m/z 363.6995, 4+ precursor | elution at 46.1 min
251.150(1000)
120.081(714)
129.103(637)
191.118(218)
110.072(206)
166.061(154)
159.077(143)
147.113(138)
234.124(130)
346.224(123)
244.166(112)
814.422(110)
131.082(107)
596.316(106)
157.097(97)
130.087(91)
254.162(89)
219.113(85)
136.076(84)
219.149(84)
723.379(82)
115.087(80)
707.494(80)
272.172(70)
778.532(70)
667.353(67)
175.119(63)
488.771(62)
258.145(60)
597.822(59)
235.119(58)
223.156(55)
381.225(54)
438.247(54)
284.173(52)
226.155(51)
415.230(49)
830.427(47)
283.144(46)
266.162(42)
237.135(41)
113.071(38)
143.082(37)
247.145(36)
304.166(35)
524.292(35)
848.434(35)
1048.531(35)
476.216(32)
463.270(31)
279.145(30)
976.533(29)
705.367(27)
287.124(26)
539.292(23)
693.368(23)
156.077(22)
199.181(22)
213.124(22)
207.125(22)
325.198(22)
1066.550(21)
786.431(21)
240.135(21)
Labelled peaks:
y1 +K	147.113
y2 +H	284.173
y3 +P	381.225
y3^2	191.118
y4 +G	438.247
y5 +T	539.292
y7 +PS	723.379
y9 +PR	976.533
y9^2	488.771
y10^2 +A	524.292
y11^2 +F	597.822
b2 +TG	159.077
b3 +V	258.145
y1-H2O	129.103
y1-NH3	130.087
y2-H2O	266.162
y7-H2O	705.367
y13-NH3^2	667.353
b3-H2O	240.135
a2	131.082
internal-GVF	304.166
internal-APR	325.198
internal-PRPSTG	596.316
H immonium	110.072
F immonium	120.081
First choice: TGVFAPRPSTGPHK, probability 99%
Modifications: none | Formula: C65H102N20O18 | Monoisotopic mass: 1450.7681 Da | Matched intensity: 49% | Stretches of unproven order: T1-G2, P6-R7, P8-S9

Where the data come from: Species of origin: Homo sapiens. Sample conditions: strain: HEK293T; material: cells; method: Q Exactive, data-dependent MS/MS. Spectra were acquired by HCD fragmentation.